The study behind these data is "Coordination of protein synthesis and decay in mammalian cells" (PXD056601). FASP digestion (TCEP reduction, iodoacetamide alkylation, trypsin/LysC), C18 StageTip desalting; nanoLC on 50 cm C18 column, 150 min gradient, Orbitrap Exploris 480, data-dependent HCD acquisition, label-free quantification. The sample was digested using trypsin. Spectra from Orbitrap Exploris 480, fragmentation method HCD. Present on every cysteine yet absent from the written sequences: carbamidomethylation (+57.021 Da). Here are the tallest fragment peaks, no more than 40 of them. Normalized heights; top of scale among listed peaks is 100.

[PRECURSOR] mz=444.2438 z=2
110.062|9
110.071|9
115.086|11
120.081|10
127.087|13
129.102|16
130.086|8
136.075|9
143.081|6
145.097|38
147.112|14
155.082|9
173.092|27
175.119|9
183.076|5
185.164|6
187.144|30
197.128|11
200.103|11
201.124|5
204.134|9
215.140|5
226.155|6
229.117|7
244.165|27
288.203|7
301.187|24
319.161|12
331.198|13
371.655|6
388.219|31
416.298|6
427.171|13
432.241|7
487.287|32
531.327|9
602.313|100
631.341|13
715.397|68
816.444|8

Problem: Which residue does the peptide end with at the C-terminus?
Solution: K = lysine.

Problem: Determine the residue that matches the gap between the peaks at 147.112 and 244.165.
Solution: The residue mass of proline (P) is 97.053, which matches the gap of 97.053.

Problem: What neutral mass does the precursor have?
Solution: The m/z less the proton mass (1.00728), all multiplied by 2, is 886.473 Da.

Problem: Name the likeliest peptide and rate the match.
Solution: ATIDVSGPK (near certain)

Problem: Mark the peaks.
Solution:
y1 147.11
y2 244.17
y3 301.19
y4 388.22
y5 487.29
y6 602.31
y7 715.40
y8 816.44
b2 173.09
y1-H2O 129.10
y1-NH3 130.09
y2-H2O 226.16
b2-H2O 155.08
a2 145.10
int(TI-CO) 187.14
int(TI-H2O) 197.13
int(ID-CO) 201.12
int(TI) 215.14
int(ID) 229.12

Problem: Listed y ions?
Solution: y1, y2, y3, y4, y5, y6, y7 and y8.

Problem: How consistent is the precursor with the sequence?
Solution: Theoretical m/z = 444.2453, thus error = -3.3 ppm.